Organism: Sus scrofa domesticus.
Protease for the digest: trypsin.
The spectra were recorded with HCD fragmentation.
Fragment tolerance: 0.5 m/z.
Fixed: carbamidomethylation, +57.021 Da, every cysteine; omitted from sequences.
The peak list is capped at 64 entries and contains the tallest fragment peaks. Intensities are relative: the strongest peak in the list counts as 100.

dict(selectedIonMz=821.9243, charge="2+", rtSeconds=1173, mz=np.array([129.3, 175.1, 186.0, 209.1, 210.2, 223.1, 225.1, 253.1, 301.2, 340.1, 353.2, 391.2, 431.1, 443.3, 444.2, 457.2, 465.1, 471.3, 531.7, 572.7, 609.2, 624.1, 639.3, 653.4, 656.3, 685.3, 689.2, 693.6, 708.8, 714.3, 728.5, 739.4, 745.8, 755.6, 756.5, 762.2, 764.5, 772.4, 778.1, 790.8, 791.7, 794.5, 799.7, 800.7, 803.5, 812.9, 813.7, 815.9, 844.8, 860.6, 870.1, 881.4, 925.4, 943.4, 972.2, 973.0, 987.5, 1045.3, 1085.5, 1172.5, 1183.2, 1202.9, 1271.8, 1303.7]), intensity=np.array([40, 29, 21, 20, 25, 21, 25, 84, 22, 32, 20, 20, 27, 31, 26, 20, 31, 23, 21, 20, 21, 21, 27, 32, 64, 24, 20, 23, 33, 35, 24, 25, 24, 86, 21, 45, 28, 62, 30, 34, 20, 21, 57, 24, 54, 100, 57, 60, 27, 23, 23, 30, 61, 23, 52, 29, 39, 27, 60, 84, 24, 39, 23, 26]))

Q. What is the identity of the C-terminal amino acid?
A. Residue: arginine (R).

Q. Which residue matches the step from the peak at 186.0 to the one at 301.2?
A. Delta = 115.2; match: aspartate (D) (residue mass 115.0).

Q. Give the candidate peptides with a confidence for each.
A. {"KGDAVSCGIVPQAQGR": "99%"}

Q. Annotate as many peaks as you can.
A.
y(1): 175.1
b(2): 186.0
b(3): 301.2
y(4): 431.1
a(5): 443.3
b(5): 471.3
y(6)-17: 639.3
y(6): 656.3
y(7): 755.6
y(7) M+1: 756.5
precursor-18^2+: 812.9
y(9): 925.4
b(10): 987.5
y(10): 1085.5
y(11): 1172.5
y(12): 1271.8

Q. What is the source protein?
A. Peptidase S1 domain-containing protein (PRSS8, A0A8D0TX74), residues 31 to 46 (shared; other genes: 2).